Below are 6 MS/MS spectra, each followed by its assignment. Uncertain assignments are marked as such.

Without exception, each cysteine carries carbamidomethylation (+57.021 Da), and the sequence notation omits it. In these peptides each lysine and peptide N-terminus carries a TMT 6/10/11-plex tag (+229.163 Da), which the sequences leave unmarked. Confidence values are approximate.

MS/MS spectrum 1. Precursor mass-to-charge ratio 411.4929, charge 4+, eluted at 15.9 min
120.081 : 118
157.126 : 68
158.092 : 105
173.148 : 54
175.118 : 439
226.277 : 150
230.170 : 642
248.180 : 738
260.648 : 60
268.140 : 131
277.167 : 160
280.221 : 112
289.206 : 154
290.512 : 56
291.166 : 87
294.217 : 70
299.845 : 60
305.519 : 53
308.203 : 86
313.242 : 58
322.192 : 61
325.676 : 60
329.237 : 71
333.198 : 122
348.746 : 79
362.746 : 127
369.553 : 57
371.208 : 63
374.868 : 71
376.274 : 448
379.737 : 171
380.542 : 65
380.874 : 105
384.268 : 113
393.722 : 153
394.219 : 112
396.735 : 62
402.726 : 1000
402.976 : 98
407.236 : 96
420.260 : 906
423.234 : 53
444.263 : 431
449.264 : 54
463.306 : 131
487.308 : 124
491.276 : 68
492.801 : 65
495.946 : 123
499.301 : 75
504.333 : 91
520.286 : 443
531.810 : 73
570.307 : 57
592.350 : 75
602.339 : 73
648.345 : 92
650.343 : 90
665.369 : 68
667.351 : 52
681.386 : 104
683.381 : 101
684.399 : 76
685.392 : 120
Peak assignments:
175.118: y1 +R
423.234: y3 +TF
520.286: y4 +P
260.648: y4++
402.726: y6++ +QR
294.217: b1++ +K
362.746: b2++ +H
420.260: b3++ +N[+0.9840]
158.092: y1-NH3
393.722: y6-H2O++
407.236: precursor-NH3++++
120.081: immonium F
230.170: tag ion
Top candidate: KHN[+0.9840]QRPTFR (very strong)
Monoisotopic mass: 1641.9469 Da
Share of listed intensity explained: 42%
Protein match: Filamin-A (FLNA, P21333)

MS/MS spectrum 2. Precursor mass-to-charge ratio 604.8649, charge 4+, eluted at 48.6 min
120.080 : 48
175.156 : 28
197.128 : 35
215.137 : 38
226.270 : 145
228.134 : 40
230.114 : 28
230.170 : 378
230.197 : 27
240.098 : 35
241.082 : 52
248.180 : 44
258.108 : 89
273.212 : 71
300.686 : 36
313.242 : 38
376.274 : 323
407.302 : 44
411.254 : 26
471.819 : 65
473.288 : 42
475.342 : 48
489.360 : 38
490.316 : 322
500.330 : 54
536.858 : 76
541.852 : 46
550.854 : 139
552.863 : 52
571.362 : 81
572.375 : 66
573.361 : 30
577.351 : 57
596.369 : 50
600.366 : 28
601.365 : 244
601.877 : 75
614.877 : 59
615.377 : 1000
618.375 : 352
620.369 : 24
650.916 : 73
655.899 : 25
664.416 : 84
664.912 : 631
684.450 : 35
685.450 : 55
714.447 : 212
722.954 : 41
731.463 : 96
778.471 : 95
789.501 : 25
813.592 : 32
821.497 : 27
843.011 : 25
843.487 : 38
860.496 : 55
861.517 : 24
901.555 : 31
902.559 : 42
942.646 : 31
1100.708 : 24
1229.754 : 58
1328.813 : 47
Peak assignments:
376.274: y1 +K
490.316: y2 +N
618.375: y3 +Q
731.463: y4 +I
860.496: y5 +E
813.592: b3 +KII
407.302: b3++
942.646: b4 +E
471.819: b4++
500.330: b5++ +G
1100.708: b6 +T
550.854: b6++
1229.754: b7 +E
615.377: b7++
1328.813: b8 +V
664.912: b8++
714.447: b9++ +V
778.471: b10++ +Q
843.011: b11++ +E
473.288: y2-NH3
843.487: y5-NH3
541.852: b6-H2O++
655.899: b8-H2O++
600.366: precursor-NH3++++
228.134: int VQ
230.114: int QE-CO
240.098: int QE-H2O
258.108: int QE
230.170: tag ion
Top candidate: KIIEGTEVVQEIQNK at M+1 (very strong)
Monoisotopic mass: 2414.4353 Da
Share of listed intensity explained: 69%
Protein match: Phosphoinositide 3-kinase regulatory subunit 4 (PIK3R4, Q99570)

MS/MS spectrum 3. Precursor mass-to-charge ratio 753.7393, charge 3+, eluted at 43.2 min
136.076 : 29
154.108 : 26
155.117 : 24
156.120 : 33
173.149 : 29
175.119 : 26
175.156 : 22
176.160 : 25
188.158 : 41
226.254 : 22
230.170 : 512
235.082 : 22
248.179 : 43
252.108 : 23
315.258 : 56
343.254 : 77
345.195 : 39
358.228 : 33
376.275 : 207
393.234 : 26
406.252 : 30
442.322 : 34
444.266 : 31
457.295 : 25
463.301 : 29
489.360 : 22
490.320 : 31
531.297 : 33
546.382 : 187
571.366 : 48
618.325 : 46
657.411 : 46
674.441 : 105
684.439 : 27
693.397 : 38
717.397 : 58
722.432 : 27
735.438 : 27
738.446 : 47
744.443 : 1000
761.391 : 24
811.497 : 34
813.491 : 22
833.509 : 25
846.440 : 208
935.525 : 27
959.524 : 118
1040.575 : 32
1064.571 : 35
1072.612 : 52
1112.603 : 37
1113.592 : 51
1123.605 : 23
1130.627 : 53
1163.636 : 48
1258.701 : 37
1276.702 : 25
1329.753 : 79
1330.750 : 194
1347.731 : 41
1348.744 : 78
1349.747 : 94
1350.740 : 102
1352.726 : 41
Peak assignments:
376.275: y1 +K
489.360: y2 +I
546.382: y3 +G
674.441: y4 +Q
811.497: y5 +H
406.252: y5++
1040.575: y7 +NN[+0.9840]
345.195: b1 +D
444.266: b2 +V
531.297: b3 +S
618.325: b4 +S
717.397: b5 +V
846.440: b6 +E
959.524: b7 +L
1072.612: b8 +L
657.411: y4-NH3
1123.605: y8-CH4SO
230.170: tag ion
Top candidate: DVSSVELLM[+15.9949]NN[+0.9840]HQGIK (weak) or DVSSVELLM[+15.9949]N[+0.9840]NHQGIK (weak)
Protein match: Spectrin beta chain, non-erythrocytic 1 (SPTBN1, Q01082)

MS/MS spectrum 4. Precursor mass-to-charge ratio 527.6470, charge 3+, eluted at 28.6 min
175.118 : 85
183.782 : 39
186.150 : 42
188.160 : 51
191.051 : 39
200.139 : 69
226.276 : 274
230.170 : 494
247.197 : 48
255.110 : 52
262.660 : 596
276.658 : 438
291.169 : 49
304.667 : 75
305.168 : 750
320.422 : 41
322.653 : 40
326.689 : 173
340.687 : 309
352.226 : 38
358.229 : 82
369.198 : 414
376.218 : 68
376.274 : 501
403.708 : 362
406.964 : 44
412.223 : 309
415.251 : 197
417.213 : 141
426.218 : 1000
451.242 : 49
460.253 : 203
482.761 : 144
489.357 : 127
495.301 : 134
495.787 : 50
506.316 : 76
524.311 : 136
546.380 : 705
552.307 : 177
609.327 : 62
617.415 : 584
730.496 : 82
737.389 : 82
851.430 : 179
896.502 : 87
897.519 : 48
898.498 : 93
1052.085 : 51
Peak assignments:
376.274: y1 +K
489.357: y2 +L
546.380: y3 +G
617.415: y4 +A
730.496: y5 +L
358.229: b1 +Q
415.251: b2 +G
552.307: b3 +H
276.658: b3++
609.327: b4 +G
305.168: b4++
340.687: b5++ +A
737.389: b6 +G
369.198: b6++
851.430: b7 +N
426.218: b7++
482.761: b8++ +L
417.213: b7-H2O++
524.311: a3
230.170: tag ion
Top candidate: QGHGAGNLAGLK (very strong)
Monoisotopic mass: 1579.9200 Da
Share of listed intensity explained: 67%
Protein match: Amino acid transporter heavy chain SLC3A2 (SLC3A2, P08195)

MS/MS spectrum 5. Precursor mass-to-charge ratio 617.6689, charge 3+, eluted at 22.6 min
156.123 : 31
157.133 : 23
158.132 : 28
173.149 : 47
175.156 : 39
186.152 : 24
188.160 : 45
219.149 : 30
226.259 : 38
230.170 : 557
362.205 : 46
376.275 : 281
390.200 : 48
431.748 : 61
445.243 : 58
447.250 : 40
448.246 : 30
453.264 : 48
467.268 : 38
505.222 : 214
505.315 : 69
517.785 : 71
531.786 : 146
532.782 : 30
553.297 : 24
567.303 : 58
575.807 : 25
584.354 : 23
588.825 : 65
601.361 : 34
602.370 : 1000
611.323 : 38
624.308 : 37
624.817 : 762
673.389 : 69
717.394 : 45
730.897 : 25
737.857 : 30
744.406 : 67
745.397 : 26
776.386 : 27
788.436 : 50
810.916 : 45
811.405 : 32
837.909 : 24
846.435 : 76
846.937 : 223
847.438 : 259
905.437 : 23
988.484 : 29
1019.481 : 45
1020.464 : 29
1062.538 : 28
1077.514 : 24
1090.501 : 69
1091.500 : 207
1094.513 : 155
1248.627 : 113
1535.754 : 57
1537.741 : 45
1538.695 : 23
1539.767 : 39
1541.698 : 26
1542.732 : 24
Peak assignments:
376.275: y1 +K
505.315: y2 +E
602.370: y3 +P
717.394: y4 +D
788.436: y5 +A
673.389: y8++ +KAE
730.897: y9++ +D
390.200: b1 +C
505.222: b2 +D
431.748: b3++ +K
467.268: b4++ +A
531.786: b5++ +E
567.303: b6++ +A
1248.627: b7 +D
624.817: b7++
737.857: b9++ +PE
584.354: y3-H2O
362.205: a1
611.323: precursor-H2O+++
230.170: tag ion
Top candidate: CDKAEADPEK at M+1 (very strong)
Monoisotopic mass: 1848.9860 Da
Share of listed intensity explained: 61%
Protein match: Translation initiation factor IF-2, mitochondrial (MTIF2, P46199)

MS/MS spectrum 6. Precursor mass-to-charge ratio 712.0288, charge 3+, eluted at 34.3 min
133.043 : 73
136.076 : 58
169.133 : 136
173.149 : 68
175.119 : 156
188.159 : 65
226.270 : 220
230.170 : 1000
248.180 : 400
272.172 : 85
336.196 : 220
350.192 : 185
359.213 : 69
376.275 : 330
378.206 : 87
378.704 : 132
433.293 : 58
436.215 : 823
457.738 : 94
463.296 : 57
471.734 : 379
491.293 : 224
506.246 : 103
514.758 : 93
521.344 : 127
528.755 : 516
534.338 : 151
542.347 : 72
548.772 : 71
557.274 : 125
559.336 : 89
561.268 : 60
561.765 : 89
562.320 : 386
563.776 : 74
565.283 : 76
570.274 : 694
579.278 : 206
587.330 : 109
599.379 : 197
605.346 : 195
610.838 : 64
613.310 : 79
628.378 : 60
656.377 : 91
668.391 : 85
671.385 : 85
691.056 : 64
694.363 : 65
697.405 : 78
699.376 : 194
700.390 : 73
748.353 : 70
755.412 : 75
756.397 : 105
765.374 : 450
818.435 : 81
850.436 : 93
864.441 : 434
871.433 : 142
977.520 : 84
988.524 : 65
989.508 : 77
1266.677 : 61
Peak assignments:
376.275: y1 +K
605.346: y3 +NS[+27.9949]
765.374: y4 +C
864.441: y5 +V
977.520: y6 +I
562.320: b3 +FNA
699.376: b4 +H
350.192: b4++
756.397: b5 +G
378.704: b5++
436.215: b6++ +D
471.734: b7++ +A
528.755: b8++ +N
579.278: b9++ +T
587.330: y3-H2O
748.353: y4-NH3
570.274: b9-H2O++
671.385: a4
133.043: immonium C(cam)
230.170: tag ion
Top candidate: FNAHGDANTIVCNS[+27.9949]K (strong)
Monoisotopic mass: 2133.0679 Da
Share of listed intensity explained: 58%
Protein match: Galectin-1 (LGALS1, P09382)

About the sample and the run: Species: Homo sapiens. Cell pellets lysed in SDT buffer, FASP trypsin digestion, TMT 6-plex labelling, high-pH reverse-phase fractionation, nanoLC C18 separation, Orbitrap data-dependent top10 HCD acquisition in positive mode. Proteins were cut into peptides with trypsin. The instrument in this experiment was Orbitrap Fusion; ions were fragmented by HCD.